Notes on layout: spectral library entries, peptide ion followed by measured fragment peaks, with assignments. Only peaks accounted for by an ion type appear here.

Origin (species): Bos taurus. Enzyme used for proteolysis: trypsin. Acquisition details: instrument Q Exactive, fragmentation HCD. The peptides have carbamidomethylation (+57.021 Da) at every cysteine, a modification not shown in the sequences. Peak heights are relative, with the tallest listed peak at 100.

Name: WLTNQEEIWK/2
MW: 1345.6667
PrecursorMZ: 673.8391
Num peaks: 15
147.113 31 y1
159.092 61 Imm-W
272.176 80 a2
300.167 29 b2
333.191 24 y2
446.274 9 y3
575.325 5 y4
643.326 6 b5
665.333 12 p-17^2
704.369 10 y5
815.397 5 y6-17
832.431 17 y6
946.465 24 y7
1047.514 100 y8
1160.592 19 y9
Est. probability: 0.99